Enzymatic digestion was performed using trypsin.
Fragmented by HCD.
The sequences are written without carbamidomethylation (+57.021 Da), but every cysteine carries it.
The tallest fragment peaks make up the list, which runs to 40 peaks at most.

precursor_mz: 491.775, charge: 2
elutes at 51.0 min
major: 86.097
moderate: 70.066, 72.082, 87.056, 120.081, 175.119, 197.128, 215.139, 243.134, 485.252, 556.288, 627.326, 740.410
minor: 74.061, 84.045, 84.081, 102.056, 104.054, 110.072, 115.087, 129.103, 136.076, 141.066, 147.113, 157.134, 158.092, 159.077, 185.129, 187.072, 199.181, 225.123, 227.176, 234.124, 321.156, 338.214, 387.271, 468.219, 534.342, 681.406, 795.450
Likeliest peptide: ELLAAFYR - near certain, 98%
Mods: none | Formula: C47H71N11O12 | Bond coverage: 5 of 7 | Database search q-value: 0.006 | Precursor neutral mass: 981.535 Da
Ion assignments: 84.045 = E-H2O immonium, 86.097 = L/I immonium, 102.056 = a1, 120.081 = F immonium, 136.076 = Y immonium, 157.134 = internal LA-CO, 158.092 = y1-NH3, 175.119 = y1, 185.129 = internal LA, 199.181 = internal LL-CO, 215.139 = a2, 225.123 = b2-H2O, 227.176 = internal LL, 243.134 = b2, 321.156 = y2-NH3, 485.252 = y3, 556.288 = y4, 627.326 = y5, 740.410 = y6